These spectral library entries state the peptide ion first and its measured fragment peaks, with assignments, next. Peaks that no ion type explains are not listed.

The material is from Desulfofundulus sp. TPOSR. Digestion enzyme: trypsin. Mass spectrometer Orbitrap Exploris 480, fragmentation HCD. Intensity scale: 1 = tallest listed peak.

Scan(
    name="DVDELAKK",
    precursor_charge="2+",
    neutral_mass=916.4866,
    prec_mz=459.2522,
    mzs=[102.056, 129.103, 130.086, 147.113, 187.108, 200.140, 215.104, 217.083, 245.078, 257.199, 275.208, 330.129, 343.198, 346.246, 352.201, 358.162, 392.737, 401.737, 429.201, 450.742, 570.358, 588.374, 685.387, 703.401],
    intensities=[0.016, 0.209, 0.046, 0.097, 1.000, 0.080, 0.165, 0.011, 0.060, 0.017, 0.089, 0.048, 0.011, 0.081, 0.030, 0.080, 0.013, 0.065, 0.060, 0.020, 0.026, 0.145, 0.035, 0.810],
    ann=["immonium E", "y1-H2O", "y1-NH3", "y1", "a2", "internal-AK", "b2", "internal-DE-CO", "internal-DE", "y2-H2O", "y2", "b3", "y6-H2O++", "y3", "y6++", "internal-DEL", "y7-H2O++", "y7++", "internal-DELA", "precursor-NH3++", "y5-H2O", "y5", "y6-H2O", "y6"]
)
Assignment confidence: confident

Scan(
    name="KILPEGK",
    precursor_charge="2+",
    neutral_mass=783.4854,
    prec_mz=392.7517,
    mzs=[101.108, 102.055, 129.103, 130.087, 147.114, 204.135, 224.177, 225.160, 242.188, 337.261, 338.245, 355.272, 384.239, 412.221, 430.231, 525.305, 543.320, 581.366, 656.401],
    intensities=[0.071, 0.190, 1.000, 0.058, 0.066, 0.287, 0.042, 0.112, 0.067, 0.032, 0.044, 0.059, 0.293, 0.068, 0.580, 0.062, 0.489, 0.041, 0.266],
    ann=["a1", "immonium E", "y1-H2O", "y1-NH3", "y1", "y2", "b2-H2O", "b2-NH3", "b2", "b3-H2O", "b3-NH3", "b3", "precursor-NH3++", "y4-H2O", "y4", "y5-H2O", "y5", "b5", "y6"]
)
Assignment confidence: probable